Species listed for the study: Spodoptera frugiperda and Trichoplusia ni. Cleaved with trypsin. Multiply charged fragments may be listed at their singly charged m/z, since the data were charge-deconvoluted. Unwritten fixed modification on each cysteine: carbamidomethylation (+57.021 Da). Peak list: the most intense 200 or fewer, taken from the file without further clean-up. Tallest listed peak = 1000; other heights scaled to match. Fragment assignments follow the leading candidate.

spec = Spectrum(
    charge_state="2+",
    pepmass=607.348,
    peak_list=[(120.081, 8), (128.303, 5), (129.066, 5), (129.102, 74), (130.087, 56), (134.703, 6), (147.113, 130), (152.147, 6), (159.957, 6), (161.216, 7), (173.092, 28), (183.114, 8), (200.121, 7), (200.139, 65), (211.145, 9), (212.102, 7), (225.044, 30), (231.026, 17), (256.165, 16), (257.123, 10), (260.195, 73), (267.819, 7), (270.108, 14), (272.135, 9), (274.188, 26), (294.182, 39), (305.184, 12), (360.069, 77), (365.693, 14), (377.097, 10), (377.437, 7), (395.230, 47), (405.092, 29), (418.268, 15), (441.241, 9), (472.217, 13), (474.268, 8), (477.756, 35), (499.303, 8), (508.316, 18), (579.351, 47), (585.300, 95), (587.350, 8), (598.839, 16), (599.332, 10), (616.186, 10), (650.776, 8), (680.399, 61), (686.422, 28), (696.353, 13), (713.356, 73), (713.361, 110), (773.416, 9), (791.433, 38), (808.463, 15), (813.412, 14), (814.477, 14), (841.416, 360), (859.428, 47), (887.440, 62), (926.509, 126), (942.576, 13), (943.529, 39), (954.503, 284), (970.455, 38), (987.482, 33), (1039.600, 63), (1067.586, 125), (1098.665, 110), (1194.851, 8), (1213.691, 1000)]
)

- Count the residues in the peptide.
  Its length is 10 residues.

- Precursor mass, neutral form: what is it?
  1212.681 Da, i.e. (m/z − 1.00728) × 2.

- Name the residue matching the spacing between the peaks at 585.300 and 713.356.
  The residue mass of glutamine (Q) is 128.059, which matches the gap of 128.056.

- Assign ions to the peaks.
  129.102 [y1-H2O] | 130.087 [y1-NH3] | 147.113 [y1] | 260.195 [y2] | 272.135 [b2] | 472.217 [b4] | 477.756 [b8^2+] | 585.300 [b5] | 598.839 [p-NH3^2+] | 713.356 [b6] | 841.416 [b7] | 926.509 [a8] | 942.576 [y8] | 954.503 [b8] | 1067.586 [b9] | 1098.665 [y9] | 1213.691 [p]

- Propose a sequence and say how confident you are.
  DREAIQQLIK
Chance of being right: 99%

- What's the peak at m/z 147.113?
  The ion y1 gives the peak at m/z 147.113; it corresponds to the last residue (K), charge 1+.